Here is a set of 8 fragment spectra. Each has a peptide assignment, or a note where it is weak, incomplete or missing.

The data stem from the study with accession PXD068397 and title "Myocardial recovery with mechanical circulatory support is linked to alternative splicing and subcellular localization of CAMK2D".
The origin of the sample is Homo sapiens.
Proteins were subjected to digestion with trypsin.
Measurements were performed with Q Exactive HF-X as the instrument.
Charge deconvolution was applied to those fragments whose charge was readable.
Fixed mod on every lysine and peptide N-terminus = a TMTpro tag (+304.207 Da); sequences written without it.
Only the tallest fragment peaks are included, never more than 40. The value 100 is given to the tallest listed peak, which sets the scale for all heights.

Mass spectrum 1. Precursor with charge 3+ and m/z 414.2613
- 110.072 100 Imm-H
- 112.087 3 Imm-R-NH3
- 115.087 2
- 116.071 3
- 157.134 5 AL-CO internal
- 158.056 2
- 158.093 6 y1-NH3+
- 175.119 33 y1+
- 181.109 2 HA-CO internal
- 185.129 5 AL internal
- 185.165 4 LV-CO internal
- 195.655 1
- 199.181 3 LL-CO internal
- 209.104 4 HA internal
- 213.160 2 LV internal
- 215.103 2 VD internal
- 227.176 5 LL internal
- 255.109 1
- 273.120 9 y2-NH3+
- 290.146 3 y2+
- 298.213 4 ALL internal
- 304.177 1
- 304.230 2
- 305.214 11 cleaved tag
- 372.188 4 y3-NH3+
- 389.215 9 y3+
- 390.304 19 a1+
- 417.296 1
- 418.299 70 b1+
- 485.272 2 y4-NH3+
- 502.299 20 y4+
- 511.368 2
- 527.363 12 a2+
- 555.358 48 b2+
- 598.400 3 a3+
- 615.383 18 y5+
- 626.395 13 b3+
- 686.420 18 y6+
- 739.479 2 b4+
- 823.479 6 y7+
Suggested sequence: IHALLVDR 99%
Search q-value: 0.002

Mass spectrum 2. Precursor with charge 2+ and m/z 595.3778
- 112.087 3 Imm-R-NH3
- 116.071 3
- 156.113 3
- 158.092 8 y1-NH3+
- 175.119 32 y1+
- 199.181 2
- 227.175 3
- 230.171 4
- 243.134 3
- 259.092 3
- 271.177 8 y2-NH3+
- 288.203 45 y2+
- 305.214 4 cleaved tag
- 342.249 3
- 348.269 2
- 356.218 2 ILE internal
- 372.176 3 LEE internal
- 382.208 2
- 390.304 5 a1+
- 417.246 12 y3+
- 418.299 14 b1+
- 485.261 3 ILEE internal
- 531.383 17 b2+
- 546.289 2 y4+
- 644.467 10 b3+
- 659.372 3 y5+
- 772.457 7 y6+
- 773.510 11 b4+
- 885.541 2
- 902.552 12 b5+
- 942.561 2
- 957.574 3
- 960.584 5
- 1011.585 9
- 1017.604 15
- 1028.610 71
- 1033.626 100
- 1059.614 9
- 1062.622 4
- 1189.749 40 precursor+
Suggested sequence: LILEELR 65%; or ILIEELR 10%; or LLLEEIR 10%; or LLLEELR 10%
The I/L forms fit the peaks equally well.

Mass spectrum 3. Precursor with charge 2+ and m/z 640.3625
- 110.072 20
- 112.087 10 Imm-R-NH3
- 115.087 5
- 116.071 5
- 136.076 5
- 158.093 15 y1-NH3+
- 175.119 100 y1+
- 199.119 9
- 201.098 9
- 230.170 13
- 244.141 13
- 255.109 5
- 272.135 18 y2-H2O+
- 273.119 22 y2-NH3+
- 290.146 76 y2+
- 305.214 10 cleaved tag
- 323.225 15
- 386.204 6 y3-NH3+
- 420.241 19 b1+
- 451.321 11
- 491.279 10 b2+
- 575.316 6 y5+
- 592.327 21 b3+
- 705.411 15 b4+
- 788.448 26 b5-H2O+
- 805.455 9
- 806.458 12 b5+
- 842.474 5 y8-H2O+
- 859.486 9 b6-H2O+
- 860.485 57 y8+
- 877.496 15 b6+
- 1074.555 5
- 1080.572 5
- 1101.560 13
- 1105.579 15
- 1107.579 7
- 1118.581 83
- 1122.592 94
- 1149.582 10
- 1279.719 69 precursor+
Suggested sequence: DATLTALDR 99%
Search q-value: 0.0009

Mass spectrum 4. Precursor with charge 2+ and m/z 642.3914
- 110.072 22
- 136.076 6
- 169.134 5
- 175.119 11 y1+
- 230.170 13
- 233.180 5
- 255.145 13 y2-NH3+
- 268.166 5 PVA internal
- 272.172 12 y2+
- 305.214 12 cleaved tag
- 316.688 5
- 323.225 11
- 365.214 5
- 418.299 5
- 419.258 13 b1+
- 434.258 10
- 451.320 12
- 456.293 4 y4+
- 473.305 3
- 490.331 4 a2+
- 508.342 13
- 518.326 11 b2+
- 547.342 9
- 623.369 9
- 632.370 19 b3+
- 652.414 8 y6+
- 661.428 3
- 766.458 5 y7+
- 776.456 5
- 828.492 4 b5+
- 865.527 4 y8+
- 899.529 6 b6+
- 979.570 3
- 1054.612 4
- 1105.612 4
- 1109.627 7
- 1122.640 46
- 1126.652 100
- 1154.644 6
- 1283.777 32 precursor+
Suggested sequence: NVNPVALPR 99%
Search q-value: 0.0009

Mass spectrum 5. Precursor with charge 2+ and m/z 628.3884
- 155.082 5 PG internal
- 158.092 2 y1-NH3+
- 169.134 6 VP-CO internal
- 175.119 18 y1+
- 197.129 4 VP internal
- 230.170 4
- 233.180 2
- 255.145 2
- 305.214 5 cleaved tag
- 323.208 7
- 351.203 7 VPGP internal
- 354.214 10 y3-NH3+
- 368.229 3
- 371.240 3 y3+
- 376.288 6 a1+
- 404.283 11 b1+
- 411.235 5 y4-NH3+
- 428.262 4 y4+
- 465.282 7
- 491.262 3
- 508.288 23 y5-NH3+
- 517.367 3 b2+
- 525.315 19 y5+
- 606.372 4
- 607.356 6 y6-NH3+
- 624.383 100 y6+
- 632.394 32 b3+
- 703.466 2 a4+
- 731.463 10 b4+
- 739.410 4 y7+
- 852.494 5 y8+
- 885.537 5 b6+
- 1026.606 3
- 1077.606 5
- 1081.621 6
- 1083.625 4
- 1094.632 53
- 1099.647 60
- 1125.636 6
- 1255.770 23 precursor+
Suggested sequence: VIDVPGPVR 99%
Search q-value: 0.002

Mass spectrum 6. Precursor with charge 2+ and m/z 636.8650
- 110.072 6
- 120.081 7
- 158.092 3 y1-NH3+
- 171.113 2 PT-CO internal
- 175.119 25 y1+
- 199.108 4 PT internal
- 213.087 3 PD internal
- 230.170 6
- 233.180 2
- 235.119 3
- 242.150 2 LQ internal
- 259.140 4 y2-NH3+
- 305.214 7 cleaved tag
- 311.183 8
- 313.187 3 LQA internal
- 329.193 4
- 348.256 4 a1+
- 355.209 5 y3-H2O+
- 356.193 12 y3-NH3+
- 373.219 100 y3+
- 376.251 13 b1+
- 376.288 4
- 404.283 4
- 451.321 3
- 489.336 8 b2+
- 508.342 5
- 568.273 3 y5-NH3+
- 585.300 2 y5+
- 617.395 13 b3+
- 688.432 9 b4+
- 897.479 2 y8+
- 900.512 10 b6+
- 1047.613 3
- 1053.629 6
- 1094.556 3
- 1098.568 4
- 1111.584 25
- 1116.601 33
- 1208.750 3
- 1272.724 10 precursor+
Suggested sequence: ALQAPDPTR 99%
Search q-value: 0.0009

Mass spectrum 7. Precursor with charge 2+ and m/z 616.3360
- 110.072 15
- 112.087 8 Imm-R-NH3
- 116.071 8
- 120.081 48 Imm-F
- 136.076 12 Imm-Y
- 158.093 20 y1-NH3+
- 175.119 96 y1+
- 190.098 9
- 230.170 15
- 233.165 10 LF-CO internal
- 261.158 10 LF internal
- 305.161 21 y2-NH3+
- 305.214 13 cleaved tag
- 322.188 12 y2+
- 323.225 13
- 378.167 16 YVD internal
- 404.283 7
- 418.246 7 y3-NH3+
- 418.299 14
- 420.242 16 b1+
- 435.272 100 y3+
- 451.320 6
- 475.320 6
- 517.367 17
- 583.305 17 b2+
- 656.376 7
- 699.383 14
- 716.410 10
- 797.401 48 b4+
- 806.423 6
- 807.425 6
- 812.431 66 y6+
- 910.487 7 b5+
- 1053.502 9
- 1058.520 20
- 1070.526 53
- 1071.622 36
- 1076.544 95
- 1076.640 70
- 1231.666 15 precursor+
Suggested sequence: DYVDLFR 98%
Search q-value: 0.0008

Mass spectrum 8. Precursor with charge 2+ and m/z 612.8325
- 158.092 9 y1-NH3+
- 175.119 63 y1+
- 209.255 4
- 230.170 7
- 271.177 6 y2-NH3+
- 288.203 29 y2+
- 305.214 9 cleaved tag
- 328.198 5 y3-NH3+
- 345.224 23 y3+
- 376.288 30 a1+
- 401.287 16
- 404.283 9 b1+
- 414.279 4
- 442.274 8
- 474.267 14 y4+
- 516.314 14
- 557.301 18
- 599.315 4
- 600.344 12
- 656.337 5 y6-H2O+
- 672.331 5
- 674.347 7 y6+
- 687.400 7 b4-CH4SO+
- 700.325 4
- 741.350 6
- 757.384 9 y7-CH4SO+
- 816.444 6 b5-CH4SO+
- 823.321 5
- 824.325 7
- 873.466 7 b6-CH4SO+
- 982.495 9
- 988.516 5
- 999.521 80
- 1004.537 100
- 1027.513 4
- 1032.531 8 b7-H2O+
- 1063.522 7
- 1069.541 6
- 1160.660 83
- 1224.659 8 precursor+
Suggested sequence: VM[+15.9949]AEEGLR 99%
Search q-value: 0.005